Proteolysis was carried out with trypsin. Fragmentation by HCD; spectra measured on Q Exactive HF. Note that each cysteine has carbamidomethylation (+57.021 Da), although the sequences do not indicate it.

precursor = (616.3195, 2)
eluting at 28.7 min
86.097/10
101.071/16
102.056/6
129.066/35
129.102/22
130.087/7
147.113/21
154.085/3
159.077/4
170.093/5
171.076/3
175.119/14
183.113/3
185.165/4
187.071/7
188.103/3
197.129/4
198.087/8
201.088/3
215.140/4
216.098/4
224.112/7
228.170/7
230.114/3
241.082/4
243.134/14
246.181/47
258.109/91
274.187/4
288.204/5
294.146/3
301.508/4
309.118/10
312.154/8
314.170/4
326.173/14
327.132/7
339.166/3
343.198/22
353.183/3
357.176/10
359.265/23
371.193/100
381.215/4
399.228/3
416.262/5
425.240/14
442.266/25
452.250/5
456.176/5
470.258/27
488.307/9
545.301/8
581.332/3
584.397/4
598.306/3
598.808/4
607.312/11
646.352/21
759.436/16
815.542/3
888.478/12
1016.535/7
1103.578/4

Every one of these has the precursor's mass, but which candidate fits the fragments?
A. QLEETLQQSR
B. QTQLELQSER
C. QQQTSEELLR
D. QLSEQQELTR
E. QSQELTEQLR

It's E: QSQELTEQLR.

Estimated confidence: confident
Fragment assignments:
ion	m/z
y1	175.119
y2	288.204
y3	416.262
y4	545.301
y5	646.352
y6	759.436
y7	888.478
y8	1016.535
y9	1103.578
b2	216.098
b2-H2O	198.087
b3-NH3	327.132
b4-NH3	456.176
a1	101.071
a2	188.103
p-H2O++	607.312
int(QEL-H2O)	353.183
int(QEL)	371.193
imm. L/I	86.097
imm. E	102.056